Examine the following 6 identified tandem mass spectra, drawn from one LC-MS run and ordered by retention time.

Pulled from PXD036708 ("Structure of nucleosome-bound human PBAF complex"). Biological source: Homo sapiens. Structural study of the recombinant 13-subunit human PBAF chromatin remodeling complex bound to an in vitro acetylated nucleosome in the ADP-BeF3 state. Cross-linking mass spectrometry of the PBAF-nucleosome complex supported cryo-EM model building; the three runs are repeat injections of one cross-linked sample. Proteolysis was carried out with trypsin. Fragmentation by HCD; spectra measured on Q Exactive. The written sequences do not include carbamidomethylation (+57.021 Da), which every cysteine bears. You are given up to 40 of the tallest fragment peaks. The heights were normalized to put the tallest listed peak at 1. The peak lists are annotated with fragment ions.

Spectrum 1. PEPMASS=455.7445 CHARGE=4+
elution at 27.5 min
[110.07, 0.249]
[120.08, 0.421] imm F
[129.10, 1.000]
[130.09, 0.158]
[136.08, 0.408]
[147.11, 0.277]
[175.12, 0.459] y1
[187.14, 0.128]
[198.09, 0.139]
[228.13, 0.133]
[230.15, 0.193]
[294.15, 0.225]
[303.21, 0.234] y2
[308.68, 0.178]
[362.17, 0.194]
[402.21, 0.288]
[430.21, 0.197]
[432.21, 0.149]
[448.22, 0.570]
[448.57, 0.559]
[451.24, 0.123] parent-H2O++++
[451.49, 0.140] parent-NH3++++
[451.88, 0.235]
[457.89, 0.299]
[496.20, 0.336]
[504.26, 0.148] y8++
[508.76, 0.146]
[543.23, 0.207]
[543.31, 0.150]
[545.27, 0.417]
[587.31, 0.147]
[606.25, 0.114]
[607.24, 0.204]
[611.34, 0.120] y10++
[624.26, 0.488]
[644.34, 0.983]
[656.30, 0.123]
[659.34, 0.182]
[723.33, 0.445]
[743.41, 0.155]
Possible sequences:
1. LQSGVNTLQGFKEDKR [0.90]
Neutral mass: 1818.949 Da
Likely also present: KFGDPVVQSDM(+15.99)K (3+, m/z 456.22): 147.11 (y1); 294.15 (y2); 448.22 (b4); 545.27 (b5); 624.26 (y5); 644.34 (b6); 723.33 (y6); 743.41 (b7)

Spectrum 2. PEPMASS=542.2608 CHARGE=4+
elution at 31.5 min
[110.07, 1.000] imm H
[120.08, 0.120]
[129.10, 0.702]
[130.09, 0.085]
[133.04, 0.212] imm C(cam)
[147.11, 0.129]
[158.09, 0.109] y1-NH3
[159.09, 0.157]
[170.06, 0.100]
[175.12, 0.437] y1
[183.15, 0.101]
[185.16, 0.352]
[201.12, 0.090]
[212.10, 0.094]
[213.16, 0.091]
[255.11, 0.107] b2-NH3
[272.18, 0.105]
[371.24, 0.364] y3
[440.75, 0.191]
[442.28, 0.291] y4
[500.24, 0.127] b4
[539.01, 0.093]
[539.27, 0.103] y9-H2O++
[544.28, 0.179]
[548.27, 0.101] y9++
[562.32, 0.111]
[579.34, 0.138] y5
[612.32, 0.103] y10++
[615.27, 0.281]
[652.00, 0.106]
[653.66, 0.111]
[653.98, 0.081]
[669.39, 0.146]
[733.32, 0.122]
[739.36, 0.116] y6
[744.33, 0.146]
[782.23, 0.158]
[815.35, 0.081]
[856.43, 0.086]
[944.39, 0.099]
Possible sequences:
1. DRVENEAEKDLQCHAPVR [0.90]
Neutral mass: 2165.014 Da

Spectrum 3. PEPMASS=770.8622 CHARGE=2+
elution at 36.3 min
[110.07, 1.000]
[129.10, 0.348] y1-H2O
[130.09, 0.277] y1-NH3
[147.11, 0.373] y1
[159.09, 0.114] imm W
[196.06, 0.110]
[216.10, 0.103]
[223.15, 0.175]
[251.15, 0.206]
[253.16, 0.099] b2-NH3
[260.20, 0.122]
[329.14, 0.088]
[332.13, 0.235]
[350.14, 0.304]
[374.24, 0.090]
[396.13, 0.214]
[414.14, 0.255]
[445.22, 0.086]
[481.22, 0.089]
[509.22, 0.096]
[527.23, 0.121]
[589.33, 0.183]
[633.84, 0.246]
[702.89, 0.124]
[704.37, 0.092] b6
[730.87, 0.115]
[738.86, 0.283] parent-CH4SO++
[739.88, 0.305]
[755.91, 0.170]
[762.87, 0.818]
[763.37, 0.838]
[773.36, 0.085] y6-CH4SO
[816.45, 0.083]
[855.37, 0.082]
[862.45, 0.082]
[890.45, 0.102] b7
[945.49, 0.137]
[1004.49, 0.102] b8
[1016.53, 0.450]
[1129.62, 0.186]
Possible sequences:
1. LRDAFTWNM(+15.99)NEK [0.90]
Neutral mass: 1539.710 Da

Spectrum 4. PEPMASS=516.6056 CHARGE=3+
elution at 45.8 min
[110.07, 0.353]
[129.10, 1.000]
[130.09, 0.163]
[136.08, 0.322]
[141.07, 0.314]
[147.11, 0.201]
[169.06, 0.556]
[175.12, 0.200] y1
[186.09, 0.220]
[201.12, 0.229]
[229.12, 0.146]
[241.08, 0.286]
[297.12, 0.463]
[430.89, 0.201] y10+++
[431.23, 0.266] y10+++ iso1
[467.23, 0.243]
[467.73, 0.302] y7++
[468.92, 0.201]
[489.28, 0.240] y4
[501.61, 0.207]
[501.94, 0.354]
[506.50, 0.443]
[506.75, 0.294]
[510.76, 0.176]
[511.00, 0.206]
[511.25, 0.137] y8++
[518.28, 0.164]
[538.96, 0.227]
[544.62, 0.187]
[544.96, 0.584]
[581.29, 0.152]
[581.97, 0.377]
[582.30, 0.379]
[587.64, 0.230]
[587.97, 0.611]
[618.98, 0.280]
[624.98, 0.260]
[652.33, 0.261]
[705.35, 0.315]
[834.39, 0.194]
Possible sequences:
1. GLSIRSVCWKADR [0.90]
Neutral mass: 1546.795 Da

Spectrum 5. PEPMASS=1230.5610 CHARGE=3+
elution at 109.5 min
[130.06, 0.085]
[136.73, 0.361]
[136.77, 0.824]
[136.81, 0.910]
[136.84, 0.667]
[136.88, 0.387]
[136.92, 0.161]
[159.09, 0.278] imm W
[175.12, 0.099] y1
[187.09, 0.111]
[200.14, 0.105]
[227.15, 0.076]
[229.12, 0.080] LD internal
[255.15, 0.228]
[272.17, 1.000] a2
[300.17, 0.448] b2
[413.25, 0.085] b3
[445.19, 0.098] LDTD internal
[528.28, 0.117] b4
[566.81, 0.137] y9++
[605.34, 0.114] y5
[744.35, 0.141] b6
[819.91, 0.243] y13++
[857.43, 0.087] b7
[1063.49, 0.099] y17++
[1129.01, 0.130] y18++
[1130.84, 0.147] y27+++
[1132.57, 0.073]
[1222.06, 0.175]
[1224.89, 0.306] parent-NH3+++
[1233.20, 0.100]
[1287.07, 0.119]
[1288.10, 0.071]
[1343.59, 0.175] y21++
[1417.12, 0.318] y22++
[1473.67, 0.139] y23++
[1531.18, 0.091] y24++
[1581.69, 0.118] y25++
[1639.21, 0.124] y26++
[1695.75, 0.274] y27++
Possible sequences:
1. WILDTDIFNEWMNEEDYEVDENRKPVSFR [0.99]
Neutral mass: 3688.661 Da

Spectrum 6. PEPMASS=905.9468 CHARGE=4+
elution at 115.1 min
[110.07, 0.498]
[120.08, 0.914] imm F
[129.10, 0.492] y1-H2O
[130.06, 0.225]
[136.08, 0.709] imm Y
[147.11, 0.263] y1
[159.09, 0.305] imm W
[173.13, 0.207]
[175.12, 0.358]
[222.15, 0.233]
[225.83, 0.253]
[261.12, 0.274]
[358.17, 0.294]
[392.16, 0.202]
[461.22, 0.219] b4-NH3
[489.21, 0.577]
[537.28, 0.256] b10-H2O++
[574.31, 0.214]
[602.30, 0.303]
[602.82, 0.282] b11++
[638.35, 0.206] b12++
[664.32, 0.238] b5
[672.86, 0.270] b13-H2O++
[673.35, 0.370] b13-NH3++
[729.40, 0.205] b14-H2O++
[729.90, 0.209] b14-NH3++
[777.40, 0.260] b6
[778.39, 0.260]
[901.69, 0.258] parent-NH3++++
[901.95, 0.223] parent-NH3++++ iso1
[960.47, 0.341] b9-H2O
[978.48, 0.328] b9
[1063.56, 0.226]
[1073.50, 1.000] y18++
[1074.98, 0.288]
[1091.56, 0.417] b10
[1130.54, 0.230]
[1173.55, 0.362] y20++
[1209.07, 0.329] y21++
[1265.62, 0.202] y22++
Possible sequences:
1. RFSSWIGGSILASLGTFQQMWISKQEYEEGGK [0.90]
Neutral mass: 3619.758 Da